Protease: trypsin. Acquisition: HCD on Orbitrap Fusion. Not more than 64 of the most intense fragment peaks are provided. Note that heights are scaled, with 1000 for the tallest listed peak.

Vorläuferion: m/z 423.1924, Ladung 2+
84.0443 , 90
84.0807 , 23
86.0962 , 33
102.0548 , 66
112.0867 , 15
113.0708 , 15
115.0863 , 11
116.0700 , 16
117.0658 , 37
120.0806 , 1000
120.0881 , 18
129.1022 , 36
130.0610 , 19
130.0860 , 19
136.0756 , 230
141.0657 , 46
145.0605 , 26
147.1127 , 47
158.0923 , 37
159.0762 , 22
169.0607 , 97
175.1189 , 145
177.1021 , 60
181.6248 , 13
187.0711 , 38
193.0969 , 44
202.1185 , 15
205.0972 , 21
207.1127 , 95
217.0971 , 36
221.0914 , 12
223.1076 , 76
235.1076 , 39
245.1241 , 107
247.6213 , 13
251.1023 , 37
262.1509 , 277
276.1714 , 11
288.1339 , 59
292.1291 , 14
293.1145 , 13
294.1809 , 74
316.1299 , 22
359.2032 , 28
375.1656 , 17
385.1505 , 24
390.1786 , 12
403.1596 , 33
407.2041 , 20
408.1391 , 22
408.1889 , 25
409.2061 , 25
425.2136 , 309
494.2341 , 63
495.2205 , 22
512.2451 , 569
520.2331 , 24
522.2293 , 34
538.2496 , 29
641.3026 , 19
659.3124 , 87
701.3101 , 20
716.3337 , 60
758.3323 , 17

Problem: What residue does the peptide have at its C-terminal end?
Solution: R, that is, arginine.

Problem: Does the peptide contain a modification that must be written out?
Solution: No.

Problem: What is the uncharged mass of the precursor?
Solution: 844.370 Da [(m/z − 1.00728) × 2].

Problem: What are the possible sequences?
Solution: EGFSYSR (secure, 99%)

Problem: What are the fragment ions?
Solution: 120.0806 (F immonium), 512.2451 (y4), 425.2136 (y3), 262.1509 (y2), 136.0756 (Y immonium), 175.1189 (y1), 245.1241 (y2-NH3), 169.0607 (b2-H2O), 207.1127 (int FS-CO), 84.0443 (E-H2O immonium), 659.3124 (y5), 223.1076 (int SY-CO), 102.0548 (a1), 494.2341 (y4-H2O), 177.1021 (int GF-CO), 716.3337 (y6), 235.1076 (int FS), 187.0711 (b2), 158.0923 (y1-NH3), 251.1023 (int SY), 217.0971 (int FS-H2O), 403.1596 (b4-H2O), 408.1889 (y3-NH3), 316.1299 (b3-H2O), 495.2205 (y4-NH3), 159.0762 (a2), 205.0972 (int GF), 407.2041 (y3-H2O), 641.3026 (y5-H2O), 112.0867 (R-NH3 immonium), 292.1291 (int GFS), 247.6213 (y4-H2O++)

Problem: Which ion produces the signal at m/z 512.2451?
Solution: m/z: 512.2451 | Ion: y4 | Description: the last 4 residues (SYSR), charge 1+

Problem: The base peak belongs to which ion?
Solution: mz=120.0806; ion=F immonium; description=the immonium ion of phenylalanine

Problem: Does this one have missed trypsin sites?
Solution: Count: 0.